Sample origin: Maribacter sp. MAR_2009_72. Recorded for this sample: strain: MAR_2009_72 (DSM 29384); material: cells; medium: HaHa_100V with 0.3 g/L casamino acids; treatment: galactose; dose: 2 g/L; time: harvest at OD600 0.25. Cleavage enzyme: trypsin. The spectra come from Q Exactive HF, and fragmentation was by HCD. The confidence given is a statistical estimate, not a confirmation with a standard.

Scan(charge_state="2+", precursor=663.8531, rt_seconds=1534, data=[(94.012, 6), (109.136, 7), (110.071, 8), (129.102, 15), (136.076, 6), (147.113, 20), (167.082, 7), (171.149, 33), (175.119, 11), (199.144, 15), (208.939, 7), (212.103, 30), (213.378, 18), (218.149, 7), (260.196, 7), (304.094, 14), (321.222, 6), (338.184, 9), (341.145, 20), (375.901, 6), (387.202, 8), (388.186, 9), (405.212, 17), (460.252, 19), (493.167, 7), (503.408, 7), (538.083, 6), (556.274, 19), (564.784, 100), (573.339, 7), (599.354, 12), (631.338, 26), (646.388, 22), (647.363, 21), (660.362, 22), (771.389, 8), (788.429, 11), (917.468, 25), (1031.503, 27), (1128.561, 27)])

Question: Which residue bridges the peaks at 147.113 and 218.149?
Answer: The observed gap, 71.036, agrees with the residue mass of alanine (A), 71.037.

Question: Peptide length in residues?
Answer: A total of 12 residues.

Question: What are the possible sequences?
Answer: VVPNEQSLNQAK, near certain

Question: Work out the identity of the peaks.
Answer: 147.11 -> y1 | 218.15 -> y2 | 460.25 -> y4 | 573.34 -> y5 | 660.36 -> y6 | 788.43 -> y7 | 917.47 -> y8 | 1031.50 -> y9 | 1128.56 -> y10 | 564.78 -> y10++ | 199.14 -> b2 | 129.10 -> y1-H2O | 771.39 -> y7-NH3 | 556.27 -> y10-NH3++ | 171.15 -> a2 | 212.10 -> internal PN | 341.15 -> internal PNE

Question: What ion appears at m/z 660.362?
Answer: mz=660.362; ion=y6; description=the last 6 residues (SLNQAK), charge 1+

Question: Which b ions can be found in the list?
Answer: b2.